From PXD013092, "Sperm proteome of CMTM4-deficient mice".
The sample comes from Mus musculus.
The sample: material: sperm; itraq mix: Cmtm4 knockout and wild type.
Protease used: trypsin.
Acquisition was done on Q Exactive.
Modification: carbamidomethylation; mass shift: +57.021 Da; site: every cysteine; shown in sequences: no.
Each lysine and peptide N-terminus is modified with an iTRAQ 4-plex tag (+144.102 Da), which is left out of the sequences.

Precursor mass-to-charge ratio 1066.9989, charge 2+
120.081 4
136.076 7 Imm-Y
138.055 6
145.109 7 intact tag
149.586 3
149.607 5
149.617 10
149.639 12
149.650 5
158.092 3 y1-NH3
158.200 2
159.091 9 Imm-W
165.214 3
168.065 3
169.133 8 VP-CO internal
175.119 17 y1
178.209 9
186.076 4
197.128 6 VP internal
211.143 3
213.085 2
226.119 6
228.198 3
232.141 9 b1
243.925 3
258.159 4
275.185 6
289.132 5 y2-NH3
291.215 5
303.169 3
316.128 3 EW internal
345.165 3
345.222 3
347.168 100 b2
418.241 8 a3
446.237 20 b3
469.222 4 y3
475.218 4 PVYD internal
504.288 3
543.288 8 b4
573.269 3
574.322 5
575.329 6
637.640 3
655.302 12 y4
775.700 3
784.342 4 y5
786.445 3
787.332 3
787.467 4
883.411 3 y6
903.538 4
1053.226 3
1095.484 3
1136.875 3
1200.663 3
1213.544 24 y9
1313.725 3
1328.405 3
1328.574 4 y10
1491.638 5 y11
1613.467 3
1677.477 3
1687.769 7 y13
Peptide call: SDVPVYDGSWVEWYMR
Match probability: 0.99
Mods: only the fixed ones
Molecular formula: C96[13C]3H137N22[15N]O28S
Calculated mass: 2131.9795 Da
Precursor mass error: +1.8 ppm
Protein: 3-mercaptopyruvate sulfurtransferase (Mpst, Q99J99)
Residues: 267-282
Organism: Mus musculus
Observed mass: 2131.983 Da
Residues the ladder does not order: G8-W10, Y14-M15